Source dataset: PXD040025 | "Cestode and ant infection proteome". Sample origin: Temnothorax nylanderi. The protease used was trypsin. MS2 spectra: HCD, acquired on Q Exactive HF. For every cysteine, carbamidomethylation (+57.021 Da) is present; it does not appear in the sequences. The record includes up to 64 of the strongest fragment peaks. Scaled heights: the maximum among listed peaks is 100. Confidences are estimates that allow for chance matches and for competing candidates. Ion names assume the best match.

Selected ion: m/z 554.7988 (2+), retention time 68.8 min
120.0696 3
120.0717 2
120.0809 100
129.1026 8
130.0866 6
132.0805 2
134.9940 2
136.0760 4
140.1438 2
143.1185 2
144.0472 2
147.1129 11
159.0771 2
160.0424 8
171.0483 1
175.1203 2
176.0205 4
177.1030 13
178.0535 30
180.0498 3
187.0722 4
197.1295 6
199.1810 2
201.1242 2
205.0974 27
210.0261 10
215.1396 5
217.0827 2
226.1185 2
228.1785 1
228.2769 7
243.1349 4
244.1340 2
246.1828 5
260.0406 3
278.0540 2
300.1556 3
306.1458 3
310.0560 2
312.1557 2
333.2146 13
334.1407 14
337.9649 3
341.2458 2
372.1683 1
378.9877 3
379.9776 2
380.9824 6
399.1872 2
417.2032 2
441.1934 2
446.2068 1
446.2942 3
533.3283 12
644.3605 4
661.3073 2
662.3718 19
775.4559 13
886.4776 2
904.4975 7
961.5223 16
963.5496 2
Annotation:
147.1129 → y1
246.1828 → y2
333.2146 → y3
446.2942 → y4
533.3283 → y5
662.3718 → y6
775.4559 → y7
904.4975 → y8
961.5223 → y9
205.0974 → b2
334.1407 → b3
129.1026 → y1-H2O
130.0866 → y1-NH3
644.3605 → y6-H2O
886.4776 → y8-H2O
177.1030 → a2
306.1458 → a3
159.0771 → int(GE-CO)
187.0722 → int(GE)
201.1242 → int(SI)
215.1396 → int(EI-CO)
217.0827 → int(ES)
243.1349 → int(EI)
300.1556 → int(GEI)
120.0809 → Imm-F
Match: FGEIESISVK, probability 0.99
Formula: C50H81N11O17
Backbone bonds with an ion: 9 of 9
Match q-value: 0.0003
Source protein: RNA-binding protein squid-like isoform X1 (LOC112451790, A0A6J1PDS6)
Location: 87-96
Observed mass: 1107.583 Da
Residues the ladder does not order: none